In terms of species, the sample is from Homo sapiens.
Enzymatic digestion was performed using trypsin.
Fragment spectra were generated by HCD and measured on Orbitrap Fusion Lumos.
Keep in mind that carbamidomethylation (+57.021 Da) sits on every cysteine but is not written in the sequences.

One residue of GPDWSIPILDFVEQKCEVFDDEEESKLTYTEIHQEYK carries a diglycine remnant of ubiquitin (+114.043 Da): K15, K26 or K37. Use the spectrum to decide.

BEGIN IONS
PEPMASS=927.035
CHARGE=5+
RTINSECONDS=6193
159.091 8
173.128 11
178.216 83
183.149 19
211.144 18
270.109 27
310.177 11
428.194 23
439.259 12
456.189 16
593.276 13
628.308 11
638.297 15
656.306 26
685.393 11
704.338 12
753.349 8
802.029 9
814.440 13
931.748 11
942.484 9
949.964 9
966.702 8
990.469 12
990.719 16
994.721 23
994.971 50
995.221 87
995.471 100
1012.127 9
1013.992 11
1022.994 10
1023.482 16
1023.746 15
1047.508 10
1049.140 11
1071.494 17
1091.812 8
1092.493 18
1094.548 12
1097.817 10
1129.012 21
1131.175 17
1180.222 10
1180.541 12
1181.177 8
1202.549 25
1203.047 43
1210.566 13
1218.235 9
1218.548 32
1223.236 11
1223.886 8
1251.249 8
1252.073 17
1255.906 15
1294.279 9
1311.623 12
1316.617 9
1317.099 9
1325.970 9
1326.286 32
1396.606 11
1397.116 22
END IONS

The modification resides on K15; written in full, GPDWSIPILDFVEQK(gg)CEVFDDEEESKLTYTEIHQEYK. The observation of y18++ at 1129.012, y19++ at 1202.549 and y20++ at 1252.073 is consistent with K15 and inconsistent with K26. The signal assigned to y18++ at 1129.012, y19++ at 1202.549 and y20++ at 1252.073 is compatible with K15 and not with K37.

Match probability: 0.99
Peak annotations: immonium W 159.09; b3 270.11; y2 310.18; a4 428.19; b4 456.19; a6 628.31; b6-H2O 638.30; b6 656.31; internal-PILDFV 685.39; y5 704.34; b7 753.35; y19+++ 802.03; y23+++ 1012.13; y16++ 1013.99; y8 1047.51; y17++ 1071.49; b10 1094.55; y25+++ 1097.82; y18++ 1129.01; y19++ 1202.55; y19++ isotope 1203.05; y9 1210.57; y28+++ 1218.24; y20++ 1252.07; y29+++ 1255.91; y10 1311.62; y21++ 1316.62; y31+++ 1325.97; y22++ 1396.61; y22++ isotope 1397.12